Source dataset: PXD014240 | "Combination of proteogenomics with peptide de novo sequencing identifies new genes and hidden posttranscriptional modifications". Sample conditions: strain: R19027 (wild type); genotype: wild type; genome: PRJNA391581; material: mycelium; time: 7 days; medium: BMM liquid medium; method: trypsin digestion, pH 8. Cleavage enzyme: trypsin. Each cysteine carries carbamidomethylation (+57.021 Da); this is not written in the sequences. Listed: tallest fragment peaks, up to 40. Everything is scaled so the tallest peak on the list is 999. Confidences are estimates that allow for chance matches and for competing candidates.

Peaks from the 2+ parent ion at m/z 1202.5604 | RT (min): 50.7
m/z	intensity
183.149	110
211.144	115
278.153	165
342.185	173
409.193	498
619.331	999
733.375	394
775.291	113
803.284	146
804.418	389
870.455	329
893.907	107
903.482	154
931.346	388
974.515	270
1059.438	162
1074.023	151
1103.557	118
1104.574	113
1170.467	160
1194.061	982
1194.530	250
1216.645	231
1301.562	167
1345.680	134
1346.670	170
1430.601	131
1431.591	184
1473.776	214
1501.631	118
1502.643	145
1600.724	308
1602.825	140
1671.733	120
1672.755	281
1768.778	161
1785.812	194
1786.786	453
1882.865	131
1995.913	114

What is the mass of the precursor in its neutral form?
By the relation M = (m/z − 1.00728) × 2, M is 2403.106 Da.

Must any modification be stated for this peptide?
No modification to report.

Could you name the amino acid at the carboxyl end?
Lysine, written K.

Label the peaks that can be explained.
int(PI-CO): 183.149
int(PI): 211.144
y2: 278.153
int(PIM): 342.185
y3: 409.193
y5: 619.331
y6: 733.375
a6: 775.291
b6: 803.284
y7: 804.418
y8: 903.482
b7: 931.346
y9: 974.515
b8: 1059.438
y10: 1103.557
b9-H2O: 1170.467
precursor-NH3++: 1194.061
y11: 1216.645
b10: 1301.562
y12: 1345.680
b11: 1430.601
y13: 1473.776
b12: 1501.631
b12 iso1: 1502.643
b13: 1600.724
b14: 1671.733
b15-NH3: 1768.778
b15: 1785.812
b16: 1882.865
b17: 1995.913

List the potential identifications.
EEYEDHQKELEAVANPIMMK [0.99]

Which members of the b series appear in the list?
b6, b7, b8, b10, b11, b12, b13, b14, b15, b16 and b17.

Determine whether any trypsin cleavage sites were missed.
Count: 1. Location: after K8.